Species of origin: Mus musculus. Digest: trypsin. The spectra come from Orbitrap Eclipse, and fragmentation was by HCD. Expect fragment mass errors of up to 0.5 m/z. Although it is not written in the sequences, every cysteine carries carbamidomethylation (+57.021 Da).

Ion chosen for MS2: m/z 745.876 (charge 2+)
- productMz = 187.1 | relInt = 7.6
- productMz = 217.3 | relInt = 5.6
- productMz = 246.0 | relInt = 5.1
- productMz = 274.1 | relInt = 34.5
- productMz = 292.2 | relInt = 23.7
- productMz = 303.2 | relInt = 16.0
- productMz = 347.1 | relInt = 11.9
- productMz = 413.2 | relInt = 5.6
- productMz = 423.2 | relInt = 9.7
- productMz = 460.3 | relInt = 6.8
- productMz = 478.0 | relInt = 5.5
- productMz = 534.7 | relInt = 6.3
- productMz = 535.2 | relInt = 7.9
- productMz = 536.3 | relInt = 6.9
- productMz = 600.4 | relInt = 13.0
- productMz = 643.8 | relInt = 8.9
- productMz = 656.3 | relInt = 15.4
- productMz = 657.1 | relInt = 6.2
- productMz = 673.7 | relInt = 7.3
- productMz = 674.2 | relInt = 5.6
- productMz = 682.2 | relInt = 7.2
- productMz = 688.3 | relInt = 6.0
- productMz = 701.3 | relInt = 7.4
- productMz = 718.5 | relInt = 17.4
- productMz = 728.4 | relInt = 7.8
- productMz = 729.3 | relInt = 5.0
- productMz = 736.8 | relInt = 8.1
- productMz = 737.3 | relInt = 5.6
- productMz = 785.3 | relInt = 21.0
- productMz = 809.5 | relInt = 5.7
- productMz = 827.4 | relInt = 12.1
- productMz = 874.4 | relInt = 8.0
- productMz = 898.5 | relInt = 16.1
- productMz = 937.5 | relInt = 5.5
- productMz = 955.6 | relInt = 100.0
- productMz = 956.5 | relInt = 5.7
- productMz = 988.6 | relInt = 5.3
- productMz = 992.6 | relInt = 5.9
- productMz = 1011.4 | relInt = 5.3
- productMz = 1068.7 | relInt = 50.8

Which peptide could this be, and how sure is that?
GSFMLGLETHDRK (confidence 99%)

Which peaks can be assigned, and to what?
b3-H2O	274.1
b3	292.2
y2	303.2
b4	423.2
b5	536.3
y10++	600.4
y5	656.3
b7-H2O	688.3
p-H2O++	736.8
y6	785.3
y7	898.5
y8-H2O	937.5
y8	955.6
y8 isotope	956.5
y9	1068.7

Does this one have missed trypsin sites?
1 left uncut: after R12.